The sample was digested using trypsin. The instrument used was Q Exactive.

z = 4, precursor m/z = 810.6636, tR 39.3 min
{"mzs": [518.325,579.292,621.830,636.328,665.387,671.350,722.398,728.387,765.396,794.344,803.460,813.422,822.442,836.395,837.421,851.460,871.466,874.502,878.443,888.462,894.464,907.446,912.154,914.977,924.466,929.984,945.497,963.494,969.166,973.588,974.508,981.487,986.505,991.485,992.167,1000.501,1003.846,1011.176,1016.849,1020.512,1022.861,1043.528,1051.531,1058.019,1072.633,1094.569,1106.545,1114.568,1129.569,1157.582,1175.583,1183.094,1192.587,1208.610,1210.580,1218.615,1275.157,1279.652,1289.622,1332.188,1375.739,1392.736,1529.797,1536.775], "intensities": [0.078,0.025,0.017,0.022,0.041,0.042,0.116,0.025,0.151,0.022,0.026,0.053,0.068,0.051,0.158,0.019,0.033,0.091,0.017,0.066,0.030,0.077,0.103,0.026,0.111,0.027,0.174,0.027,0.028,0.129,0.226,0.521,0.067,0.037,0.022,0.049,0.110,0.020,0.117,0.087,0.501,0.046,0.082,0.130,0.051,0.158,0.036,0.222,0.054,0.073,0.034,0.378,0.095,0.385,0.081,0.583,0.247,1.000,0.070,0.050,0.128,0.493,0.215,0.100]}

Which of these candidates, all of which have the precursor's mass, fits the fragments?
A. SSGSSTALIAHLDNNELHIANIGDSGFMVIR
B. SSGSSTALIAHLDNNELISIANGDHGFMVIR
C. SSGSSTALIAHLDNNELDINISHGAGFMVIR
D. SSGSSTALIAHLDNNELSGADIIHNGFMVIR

The peptide is SSGSSTALIAHLDNNELHIANIGDSGFMVIR (A).

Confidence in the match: 98%
Labelled peaks: y12 1279.65; y22(2+) 1218.62; y9 981.49; y13 1392.74; y11 1208.61; y21(2+) 1183.09; y23(2+) 1275.16; y27(3+) 974.51; y20(2+) 1114.57; y14 1529.80; y26(3+) 945.50; y10 1094.57; y14(2+) 765.40; y19(2+) 1058.02; y6 722.40; y8 924.47; y30(3+) 1051.53; y8-NH3 907.45; y18(2+) 1000.50; y5 665.39